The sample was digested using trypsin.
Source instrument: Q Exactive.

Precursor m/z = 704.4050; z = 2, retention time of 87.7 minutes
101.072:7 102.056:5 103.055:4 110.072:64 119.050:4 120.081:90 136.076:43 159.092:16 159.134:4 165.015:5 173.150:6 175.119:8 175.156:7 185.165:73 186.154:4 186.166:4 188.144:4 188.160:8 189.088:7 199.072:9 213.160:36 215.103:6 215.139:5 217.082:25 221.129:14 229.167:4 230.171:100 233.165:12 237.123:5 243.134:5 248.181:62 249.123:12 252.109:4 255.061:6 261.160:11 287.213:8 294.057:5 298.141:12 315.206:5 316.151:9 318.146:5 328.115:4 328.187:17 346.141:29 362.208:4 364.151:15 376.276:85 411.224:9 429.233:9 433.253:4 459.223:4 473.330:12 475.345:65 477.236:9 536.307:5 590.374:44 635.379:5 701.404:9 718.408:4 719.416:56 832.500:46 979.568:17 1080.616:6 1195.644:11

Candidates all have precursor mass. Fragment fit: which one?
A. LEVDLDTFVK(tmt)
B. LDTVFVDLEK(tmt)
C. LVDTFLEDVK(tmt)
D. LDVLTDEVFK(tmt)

Pick C, LVDTFLEDVK(tmt). Series b and y, matched ions: 3 for A, 4 for B, 11 for C and 3 for D.

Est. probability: 99%
Fragment ions: imm. E (102.056) | imm. F (120.081) | a2 (185.165) | a2 isotope (186.166) | internal DT-CO (189.088) | internal DT-H2O (199.072) | b2 (213.160) | internal VD (215.103) | internal LE-CO (215.139) | internal DT (217.082) | internal TF-CO (221.129) | whole tag (230.171) | internal FL-CO (233.165) | internal LE (243.134) | internal TF (249.123) | internal FL (261.160) | internal VDT-H2O (298.141) | internal VDT (316.151) | b3 (328.187) | internal DTF-H2O (346.141) | internal TFL (362.208) | internal DTF (364.151) | y1 (376.276) | b4-H2O (411.224) | b4 (429.233) | y2 (475.345) | internal DTFL (477.236) | y3 (590.374) | y4-H2O (701.404) | y4 (719.416) | y5 (832.500) | y6 (979.568) | y7 (1080.616) | y8 (1195.644)